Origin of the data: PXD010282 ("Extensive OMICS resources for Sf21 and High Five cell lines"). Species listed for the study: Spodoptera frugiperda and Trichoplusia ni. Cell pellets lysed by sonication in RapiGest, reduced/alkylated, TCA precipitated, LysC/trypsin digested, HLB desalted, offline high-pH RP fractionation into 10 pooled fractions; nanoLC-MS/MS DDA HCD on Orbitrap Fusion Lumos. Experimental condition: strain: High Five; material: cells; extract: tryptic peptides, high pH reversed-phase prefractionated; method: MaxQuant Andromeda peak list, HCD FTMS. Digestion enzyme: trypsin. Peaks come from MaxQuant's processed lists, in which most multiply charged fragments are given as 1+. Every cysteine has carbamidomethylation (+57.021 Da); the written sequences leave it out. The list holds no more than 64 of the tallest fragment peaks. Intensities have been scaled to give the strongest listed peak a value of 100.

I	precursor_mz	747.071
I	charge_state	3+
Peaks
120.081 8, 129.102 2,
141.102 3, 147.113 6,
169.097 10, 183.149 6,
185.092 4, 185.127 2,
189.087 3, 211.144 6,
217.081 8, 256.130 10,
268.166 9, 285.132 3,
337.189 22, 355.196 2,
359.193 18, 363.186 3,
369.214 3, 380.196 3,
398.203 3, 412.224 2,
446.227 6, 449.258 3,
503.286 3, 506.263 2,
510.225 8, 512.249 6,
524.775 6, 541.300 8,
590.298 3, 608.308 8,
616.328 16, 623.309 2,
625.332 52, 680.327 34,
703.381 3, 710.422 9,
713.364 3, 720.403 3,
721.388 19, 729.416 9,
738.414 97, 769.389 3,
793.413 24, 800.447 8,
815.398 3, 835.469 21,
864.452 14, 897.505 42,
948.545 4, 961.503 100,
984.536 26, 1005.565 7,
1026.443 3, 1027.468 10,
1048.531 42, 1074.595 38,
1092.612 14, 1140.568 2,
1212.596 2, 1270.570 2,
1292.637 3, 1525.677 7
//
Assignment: IPNSVNIPLGSVSPALGLM(+15.99)TDK
Reliability: almost certain, 98%
Close rivals: n/a
Formula: C98H167N25O32S | Calculated monoisotopic mass: 2238.1930 Da | Matched intensity: 87% | Bond coverage: 17 of 21 | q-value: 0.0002 | Protein match: Thiosulfate sulfurtransferase, mitochondrial (LOC113500775, A0A7E5W9V7) | Position in protein: 102-123 | Organism: Trichoplusia ni | Neutral mass: 2238.191 Da | Order not fixed by the main ion series: I1-P2, N3-S4, V5-N6, T20-D21
Fragment ions: y1 = 147.113, y3 = 363.186, y4 = 510.225, y5 = 623.309, y6 = 680.327, y7 = 793.413, y8 = 864.452, y9 = 961.503, y10 = 1048.531, y10 2+ = 524.775, b2 = 211.144, b4 = 412.224, b6 = 625.332, b7 = 738.414, b8 = 835.469, b9 = 948.545, b10 = 1005.565, b11 = 1092.612, y1-H2O = 129.102, y4-CH4SO = 446.227, y6-CH4SO = 616.328, y7-CH4SO = 729.416, y8-CH4SO = 800.447, y9-CH4SO = 897.505, y10-CH4SO = 984.536, b6-NH3 = 608.308, b7-H2O = 720.403, b7-NH3 = 721.388, b11-H2O = 1074.595, a2 = 183.149, a7 = 710.422, int PA-CO = 141.102, int PA = 169.097, int SP = 185.092, int AL = 185.127, int TD-CO = 189.087, int TD = 217.081, int SPA = 256.130, int PLG = 268.166, int PLGS = 355.196, int SPAL = 369.214, int PNSV = 398.203, int PNSVN = 512.249, int PLGSVS = 541.300